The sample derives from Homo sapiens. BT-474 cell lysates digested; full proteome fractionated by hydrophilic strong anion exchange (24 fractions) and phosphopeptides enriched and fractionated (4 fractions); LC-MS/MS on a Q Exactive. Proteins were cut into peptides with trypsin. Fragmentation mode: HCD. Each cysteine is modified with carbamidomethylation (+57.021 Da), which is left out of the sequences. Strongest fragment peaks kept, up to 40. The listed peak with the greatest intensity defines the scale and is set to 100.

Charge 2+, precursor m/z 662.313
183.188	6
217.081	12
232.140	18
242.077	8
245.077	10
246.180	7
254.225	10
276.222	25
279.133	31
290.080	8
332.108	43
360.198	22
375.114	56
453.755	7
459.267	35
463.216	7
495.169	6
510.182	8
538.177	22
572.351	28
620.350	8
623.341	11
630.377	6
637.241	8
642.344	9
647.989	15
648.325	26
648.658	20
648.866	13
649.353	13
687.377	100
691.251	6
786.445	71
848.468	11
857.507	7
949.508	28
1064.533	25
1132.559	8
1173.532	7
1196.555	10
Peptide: [Carbamyl]-SEDYVDIVQGR (almost certain)
Calculated monoisotopic mass: 1322.6103 Da | Intensity explained: 58% | Backbone bonds with an ion: 8 of 10 | Protein match: Procollagen-lysine,2-oxoglutarate 5-dioxygenase 1 (PLOD1, Q02809) | Taxon: Homo sapiens
Interpreted peaks: 232.140 = y2, 360.198 = y3, 459.267 = y4, 572.351 = y5, 687.377 = y6, 786.445 = y7, 949.508 = y8, 1064.533 = y9, 375.114 = b3, 538.177 = b4, 637.241 = b5, 242.077 = b2-18, 510.182 = a4, 217.081 = ED-28 internal, 245.077 = ED internal